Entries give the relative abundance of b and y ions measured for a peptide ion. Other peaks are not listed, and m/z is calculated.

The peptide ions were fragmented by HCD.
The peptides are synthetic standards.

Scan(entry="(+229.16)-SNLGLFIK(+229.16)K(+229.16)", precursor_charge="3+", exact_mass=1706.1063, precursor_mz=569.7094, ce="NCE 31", mzs=[582.399, 666.426, 376.276, 695.963, 497.347, 423.812, 601.351, 714.435, 861.503, 733.534, 544.329, 317.202, 638.941, 431.245, 367.270, 846.618, 974.587, 993.686, 553.889], intensities=[1.00, 1.00, 0.90, 0.81, 0.77, 0.61, 0.59, 0.59, 0.56, 0.54, 0.48, 0.41, 0.41, 0.36, 0.26, 0.25, 0.24, 0.20, 0.15], label=["y6²⁺", "b8²⁺", "y1", "y8²⁺", "y4²⁺", "y3²⁺", "b4", "b5", "b6", "y2", "b3", "b1", "y7²⁺", "b2", "y2²⁺", "y3", "b7", "y4", "y5²⁺"])

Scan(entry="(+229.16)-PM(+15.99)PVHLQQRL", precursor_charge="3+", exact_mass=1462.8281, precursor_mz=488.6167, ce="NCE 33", mzs=[657.404, 544.320, 474.258, 794.463, 397.735, 670.380, 404.223, 416.262, 460.765, 495.796, 132.102, 990.584, 524.794, 807.438, 893.532, 288.203], intensities=[1.00, 0.85, 0.69, 0.66, 0.47, 0.36, 0.33, 0.14, 0.11, 0.11, 0.09, 0.09, 0.05, 0.04, 0.04, 0.03], label=["y5", "y4", "b2", "y6", "y6²⁺", "b4", "b5²⁺", "y3", "b6²⁺", "y8²⁺", "y1", "y8", "b7²⁺", "b5", "y7", "y2"])

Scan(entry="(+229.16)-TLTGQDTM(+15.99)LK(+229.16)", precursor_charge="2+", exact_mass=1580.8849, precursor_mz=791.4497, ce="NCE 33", mzs=[331.218, 845.457, 376.276, 737.443, 444.302, 545.350, 489.360, 730.430, 602.371, 946.504, 1037.550, 1138.598, 852.470, 1093.540, 1206.624, 1251.682, 636.395], intensities=[1.00, 1.00, 0.90, 0.90, 0.81, 0.62, 0.38, 0.33, 0.24, 0.19, 0.14, 0.14, 0.10, 0.10, 0.10, 0.10, 0.05], label=["b1", "b6", "y1", "y4", "b2", "b3", "y2", "b5", "b4", "b7", "y7", "y8", "y5", "b8", "b9", "y9", "y3"])

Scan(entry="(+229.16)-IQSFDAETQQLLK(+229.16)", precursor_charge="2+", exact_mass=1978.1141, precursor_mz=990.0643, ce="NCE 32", mzs=[376.276, 820.440, 343.254, 1159.688, 489.360, 471.313, 1020.520, 602.444, 959.609, 558.345, 730.502, 891.477, 1121.568, 1249.626, 1274.715, 1377.685, 1490.769, 1508.816, 1603.853, 1636.874, 705.413, 858.561, 1088.651, 1421.784], intensities=[1.00, 1.00, 0.62, 0.62, 0.54, 0.46, 0.46, 0.31, 0.31, 0.23, 0.23, 0.23, 0.23, 0.23, 0.23, 0.23, 0.23, 0.23, 0.23, 0.23, 0.15, 0.15, 0.15, 0.15], label=["y1", "b5", "b1", "y8", "y2", "b2", "b7", "y3", "y6", "b3", "y4", "b6", "b8", "b9", "y9", "b10", "b11", "y11", "b12", "y12", "b4", "y5", "y7", "y10"])

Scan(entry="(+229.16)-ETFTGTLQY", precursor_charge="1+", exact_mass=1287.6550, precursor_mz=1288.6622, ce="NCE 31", mzs=[866.446, 979.530, 708.377, 1107.588, 607.329, 765.398, 460.260, 359.213, 310.140, 682.341, 930.457], intensities=[1.00, 0.57, 0.53, 0.51, 0.49, 0.46, 0.38, 0.32, 0.03, 0.02, 0.01], label=["b6", "b7", "b4", "b8", "b3", "b5", "b2", "b1", "y2", "y6", "y8"])

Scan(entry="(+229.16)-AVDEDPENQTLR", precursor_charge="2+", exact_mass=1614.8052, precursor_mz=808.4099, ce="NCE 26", mzs=[759.372, 857.448, 515.303, 1101.517, 301.207, 400.276, 631.352, 175.119, 985.468, 644.345, 1216.544, 1315.612, 972.474, 1099.510, 1227.569, 1441.701, 288.203, 389.251, 517.309], intensities=[1.00, 0.99, 0.23, 0.14, 0.08, 0.07, 0.07, 0.06, 0.06, 0.05, 0.04, 0.04, 0.03, 0.02, 0.02, 0.02, 0.01, 0.01, 0.01], label=["b5", "y7", "b3", "y9", "b1", "b2", "y5", "y1", "b7", "b4", "y10", "y11", "y8", "b8", "b9", "b11", "y2", "y3", "y4"])

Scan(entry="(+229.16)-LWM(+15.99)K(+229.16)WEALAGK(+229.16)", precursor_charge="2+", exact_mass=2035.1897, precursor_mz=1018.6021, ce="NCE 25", mzs=[504.334, 433.297, 688.456, 343.254, 376.276, 617.418, 847.479, 817.498, 1348.749, 1003.577, 1603.907, 529.334, 1033.627, 1419.786, 676.369, 1219.706, 1360.835, 1532.870, 754.439, 802.457, 674.878], intensities=[1.00, 0.99, 0.84, 0.61, 0.56, 0.56, 0.54, 0.51, 0.46, 0.39, 0.37, 0.32, 0.30, 0.26, 0.22, 0.22, 0.22, 0.22, 0.17, 0.17, 0.15], label=["y3", "y2", "y5", "b1", "y1", "y4", "y10²⁺", "y6", "b6", "y7", "b9", "b2", "b4", "b7", "b3", "b5", "y8", "b8", "y9²⁺", "b9²⁺", "b6²⁺"])

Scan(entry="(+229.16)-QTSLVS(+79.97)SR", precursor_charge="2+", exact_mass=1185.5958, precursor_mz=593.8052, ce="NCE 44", mzs=[175.119, 546.308, 358.229, 659.393, 262.151, 459.276, 321.155, 758.461], intensities=[1.00, 0.88, 0.55, 0.52, 0.36, 0.27, 0.08, 0.08], label=["y1", "b3", "b1", "b4", "y2", "b2", "y5²⁺", "b5"])